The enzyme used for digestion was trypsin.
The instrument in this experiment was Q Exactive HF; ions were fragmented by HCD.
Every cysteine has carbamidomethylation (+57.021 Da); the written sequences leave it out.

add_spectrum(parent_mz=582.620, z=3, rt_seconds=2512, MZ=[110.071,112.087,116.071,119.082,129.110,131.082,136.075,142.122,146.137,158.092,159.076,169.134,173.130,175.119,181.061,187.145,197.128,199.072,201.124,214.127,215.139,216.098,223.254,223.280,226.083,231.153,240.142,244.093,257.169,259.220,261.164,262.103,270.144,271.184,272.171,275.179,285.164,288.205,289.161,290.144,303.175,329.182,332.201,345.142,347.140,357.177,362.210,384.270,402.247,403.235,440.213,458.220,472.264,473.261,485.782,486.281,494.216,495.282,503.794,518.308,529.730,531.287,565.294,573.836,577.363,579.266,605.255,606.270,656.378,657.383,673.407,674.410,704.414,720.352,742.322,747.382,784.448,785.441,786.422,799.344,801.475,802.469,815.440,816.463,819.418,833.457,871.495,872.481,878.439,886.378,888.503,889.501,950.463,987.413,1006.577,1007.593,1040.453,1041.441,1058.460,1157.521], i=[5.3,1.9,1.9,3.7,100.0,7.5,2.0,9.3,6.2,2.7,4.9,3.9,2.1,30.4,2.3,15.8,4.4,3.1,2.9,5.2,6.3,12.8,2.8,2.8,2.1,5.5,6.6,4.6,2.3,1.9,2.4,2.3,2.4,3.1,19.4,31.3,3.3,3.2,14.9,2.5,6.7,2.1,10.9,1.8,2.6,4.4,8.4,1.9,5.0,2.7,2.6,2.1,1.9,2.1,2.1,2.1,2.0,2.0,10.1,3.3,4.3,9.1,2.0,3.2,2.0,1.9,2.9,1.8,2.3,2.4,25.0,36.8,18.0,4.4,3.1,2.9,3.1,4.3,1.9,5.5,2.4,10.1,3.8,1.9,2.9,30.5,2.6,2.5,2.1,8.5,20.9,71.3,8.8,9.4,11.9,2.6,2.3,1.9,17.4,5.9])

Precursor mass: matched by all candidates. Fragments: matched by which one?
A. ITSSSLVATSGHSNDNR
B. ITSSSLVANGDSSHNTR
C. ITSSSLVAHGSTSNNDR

Choice A (ITSSSLVATSGHSNDNR). Matched b and y ions by option: 12 for A, 8 for B and 10 for C.

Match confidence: 99%
Peak assignments: immonium H at 110.07 | immonium R-NH3 at 112.09 | y1-NH3 at 158.09 | y1 at 175.12 | a2 at 187.15 | b2-H2O at 197.13 | b2 at 215.14 | y2 at 289.16 | b5-H2O at 458.22 | y9^2 at 494.22 | y10^2 at 529.73 | y11^2 at 579.27 | y6 at 742.32 | y7 at 799.34 | y8 at 886.38 | y9 at 987.41 | y10-H2O at 1040.45 | y10-NH3 at 1041.44 | y10 at 1058.46 | y11 at 1157.52